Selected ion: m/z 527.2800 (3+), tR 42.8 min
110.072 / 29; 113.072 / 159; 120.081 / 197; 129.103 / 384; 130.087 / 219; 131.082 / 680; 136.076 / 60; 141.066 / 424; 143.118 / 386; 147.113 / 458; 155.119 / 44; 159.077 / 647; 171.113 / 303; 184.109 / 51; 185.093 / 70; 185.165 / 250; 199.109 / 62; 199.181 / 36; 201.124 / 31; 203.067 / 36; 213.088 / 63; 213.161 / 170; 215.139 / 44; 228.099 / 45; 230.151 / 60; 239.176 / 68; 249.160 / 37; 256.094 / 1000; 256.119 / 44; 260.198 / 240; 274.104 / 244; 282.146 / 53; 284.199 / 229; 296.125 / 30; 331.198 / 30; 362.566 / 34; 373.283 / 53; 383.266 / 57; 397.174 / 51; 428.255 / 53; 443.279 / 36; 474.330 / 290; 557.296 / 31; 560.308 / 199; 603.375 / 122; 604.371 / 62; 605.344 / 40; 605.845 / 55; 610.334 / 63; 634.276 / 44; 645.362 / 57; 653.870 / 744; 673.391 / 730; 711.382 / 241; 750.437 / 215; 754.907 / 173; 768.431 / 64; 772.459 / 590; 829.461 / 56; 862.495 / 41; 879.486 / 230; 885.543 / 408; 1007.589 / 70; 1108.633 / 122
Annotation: F immonium 120.081, y1-18 129.103, y1-17 130.087, a2 131.082, b2-18 141.066, y1 147.113, b2 159.077, internal PT-28 171.113, internal DP-28 185.093, internal PT 199.109, internal SD 203.067, internal DP 213.088, internal TL 215.139, internal TK 230.151, b3-18 256.094, y2 260.198, b3 274.104, internal TTK 331.198, y3 373.283, internal PTTK 428.255, y4 474.330, internal PTTKE 557.296, y5 603.375, y10^2+ 605.344, y10^2+ M+1 605.845, y11-17^2+ 645.362, y11^2+ 653.870, y12^2+ 711.382, y6 750.437, y13^2+ 754.907, y7 879.486, y8 1007.589, y9 1108.633
Candidates, best first:
1. ASDPTTKEFETLIK (confidence 0.99)
Elemental formula: C70H114N16O25
Calculated mass: 1578.8141 Da
Error: +2.6 ppm
Intensity explained: 65%
Measured neutral mass: 1578.818 Da

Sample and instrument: Biological source: Homo sapiens. The peptide ions were fragmented by HCD.